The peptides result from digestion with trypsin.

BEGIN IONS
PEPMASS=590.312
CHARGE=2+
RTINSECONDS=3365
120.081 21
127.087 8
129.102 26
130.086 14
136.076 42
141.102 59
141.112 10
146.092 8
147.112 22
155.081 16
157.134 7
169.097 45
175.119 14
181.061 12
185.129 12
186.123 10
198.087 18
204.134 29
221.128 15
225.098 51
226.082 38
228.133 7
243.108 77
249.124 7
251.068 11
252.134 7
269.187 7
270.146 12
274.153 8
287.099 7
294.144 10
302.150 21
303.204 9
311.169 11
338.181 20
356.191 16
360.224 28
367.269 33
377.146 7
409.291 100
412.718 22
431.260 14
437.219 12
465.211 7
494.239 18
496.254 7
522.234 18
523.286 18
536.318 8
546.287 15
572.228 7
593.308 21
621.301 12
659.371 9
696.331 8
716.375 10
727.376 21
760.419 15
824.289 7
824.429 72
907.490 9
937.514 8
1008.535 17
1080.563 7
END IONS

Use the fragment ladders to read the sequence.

The uncharged mass of the precursor at m/z 590.312 (2+) is 1178.609 Da.

Reading from the C-terminal end, the y series starts at water plus a proton (19.018):
y1 147.112: +128.094 = K
y2 204.134: +57.022 = G
y3 303.204: +99.070 = V
y4 360.224: +57.020 = G
y5 523.286: +163.062 = Y
y7 727.376: +204.090 = possibly F + G
y8 824.429: +97.053 = P
y9 937.514: +113.085 = L/I
The gap from the last y ion to the whole peptide (MH+) is 242.10, which corresponds to possibly N + Q

The b series is read from the N-terminus and starts from a proton (1.007):
b2 243.108: +242.101 = possibly N + Q
b3 356.191: +113.083 = L/I

From these steps alone: (242.101 Da)LP(204.090 Da)YGVGK. I and L are not distinguished.

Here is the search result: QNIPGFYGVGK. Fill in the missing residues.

Gap 242.101 -> QN (242.102)
Gap 204.090 -> GF (204.090)
Peptide mass: 1178.608 Da (calculated).

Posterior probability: 0.99
Explained peaks: 147.112: y1; 204.134: y2; 303.204: y3; 360.224: y4; 523.286: y5; 727.376: y7; 824.429: y8; 412.718: y8++; 937.514: y9; 243.108: b2; 356.191: b3; 129.102: y1-H2O; 130.086: y1-NH3; 186.123: y2-H2O; 225.098: b2-H2O; 226.082: b2-NH3; 338.181: b3-H2O; 127.087: PG-CO internal; 155.081: PG internal; 228.133: NI internal; 302.150: PGF internal; 465.211: PGFY internal; 522.234: PGFYG internal; 621.301: PGFYGV internal; 120.081: immonium F; 136.076: immonium Y